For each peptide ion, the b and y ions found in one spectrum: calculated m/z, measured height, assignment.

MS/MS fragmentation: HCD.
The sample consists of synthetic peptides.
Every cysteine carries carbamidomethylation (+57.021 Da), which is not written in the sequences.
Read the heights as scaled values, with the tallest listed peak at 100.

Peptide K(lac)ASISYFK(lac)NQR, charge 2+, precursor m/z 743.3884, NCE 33
175.119 / 16 <y1>
272.160 / 39 <b2>
303.178 / 7 <y2>
359.193 / 47 <b3>
417.220 / 10 <y3>
617.337 / 14 <y4>
764.405 / 28 <y5>
927.468 / 31 <y6>
1014.500 / 100 <y7>
1127.584 / 23 <y8>
1214.616 / 86 <y9>
1285.654 / 26 <y10>

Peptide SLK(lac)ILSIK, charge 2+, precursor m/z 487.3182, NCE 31
147.113 / 45 <y1>
201.123 / 27 <b2>
260.197 / 18 <y2>
314.207 / 19 <b5++>
347.229 / 36 <y3>
387.260 / 8 <y6++>
401.239 / 32 <b3>
443.802 / 8 <y7++>
460.313 / 34 <y4>
514.324 / 13 <b4>
573.397 / 47 <y5>
627.408 / 4 <b5>
714.440 / 1 <b6>
773.513 / 100 <y6>
886.597 / 2 <y7>

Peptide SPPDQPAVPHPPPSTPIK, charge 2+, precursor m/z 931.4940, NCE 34
147.113 / 9 <y1>
185.092 / 23 <b2>
282.145 / 6 <b3>
357.250 / 14 <y3>
397.172 / 4 <b4>
525.230 / 17 <b5>
642.382 / 8 <y6>
693.320 / 5 <b7>
739.435 / 20 <y7>
792.389 / 9 <b8>
836.488 / 100 <y8>
887.978 / 9 <y17++>
973.547 / 3 <y9>
1026.500 / 9 <b10>
1070.599 / 33 <y10>
1337.758 / 24 <y13>
1677.896 / 12 <y16>

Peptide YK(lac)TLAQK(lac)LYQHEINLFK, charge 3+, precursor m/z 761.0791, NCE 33
147.113 / 85 <y1>
294.181 / 76 <y2>
364.187 / 100 <b2>
407.265 / 19 <y3>
450.751 / 13 <y7++>
465.234 / 67 <b3>
489.269 / 21 <b7++>
521.308 / 25 <y4>
634.392 / 14 <y5>
752.912 / 18 <y11++>
763.435 / 22 <y6>
852.459 / 58 <y13++>
900.494 / 48 <y7>
909.001 / 32 <y14++>
959.525 / 38 <y15++>
1028.552 / 19 <y8>
1191.616 / 66 <y9>
1304.700 / 35 <y10>
1504.816 / 27 <y11>

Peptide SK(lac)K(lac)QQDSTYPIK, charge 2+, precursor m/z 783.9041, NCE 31
147.113 / 36 <y1>
260.197 / 6 <y2>
288.155 / 56 <b2>
357.250 / 100 <y3>
412.213 / 2 <y7++>
488.271 / 60 <b3>
520.313 / 26 <y4>
616.330 / 6 <b4>
621.361 / 11 <y5>
640.330 / 7 <y10++>
708.393 / 17 <y6>
740.388 / 6 <y11++>
744.389 / 2 <b5>
823.420 / 18 <y7>
859.416 / 5 <b6>
946.448 / 2 <b7>
951.478 / 31 <y8>
1079.537 / 46 <y9>
1210.559 / 1 <b9>
1279.653 / 60 <y10>

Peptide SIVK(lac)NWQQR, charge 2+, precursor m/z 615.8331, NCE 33
175.119 / 29 <y1>
201.123 / 65 <b2>
300.192 / 21 <b3>
303.178 / 18 <y2>
309.161 / 1 <y4++>
431.236 / 19 <y3>
466.241 / 10 <y6++>
515.775 / 3 <y7++>
617.315 / 32 <y4>
731.358 / 94 <y5>
931.474 / 100 <y6>
1030.543 / 90 <y7>

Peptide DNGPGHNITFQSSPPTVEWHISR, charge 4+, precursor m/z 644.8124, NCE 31
175.119 / 50 <y1>
230.077 / 7 <b2>
287.099 / 3 <b3>
349.690 / 2 <y5++>
375.235 / 9 <y3>
375.533 / 6 <y9+++>
384.151 / 1 <b4>
403.183 / 8 <b8++>
407.884 / 5 <y10+++>
414.212 / 2 <y6++>
441.173 / 2 <b5>
453.707 / 3 <b9++>
463.746 / 3 <y7++>
508.592 / 1 <y13+++>
512.294 / 15 <y4>
514.270 / 22 <y8++>
527.241 / 6 <b10++>
562.796 / 22 <y9++>
578.232 / 11 <b6>
611.322 / 100 <y10++>
634.786 / 3 <b12++>
654.838 / 9 <y11++>
692.275 / 5 <b7>
698.373 / 17 <y5>
772.366 / 3 <b21+++>
805.359 / 11 <b8>
827.416 / 7 <y6>
835.918 / 2 <y14++>
886.442 / 1 <y15++>
906.406 / 21 <b9>
926.484 / 6 <y7>
1027.532 / 7 <y8>
1053.475 / 1 <b10>
1124.585 / 20 <y9>
1201.562 / 1 <b22++>
1221.637 / 4 <y10>
1308.670 / 2 <y11>
1355.597 / 4 <b13>
1395.702 / 7 <y12>

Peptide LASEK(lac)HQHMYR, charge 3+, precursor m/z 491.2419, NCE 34
175.119 / 56 <y1>
185.128 / 34 <b2>
338.182 / 51 <y2>
436.203 / 47 <y6++>
469.223 / 40 <y3>
536.261 / 51 <y7++>
600.783 / 21 <y8++>
606.282 / 86 <y4>
644.299 / 98 <y9++>
679.817 / 76 <y10++>
734.340 / 100 <y5>
871.399 / 79 <y6>
1071.515 / 19 <y7>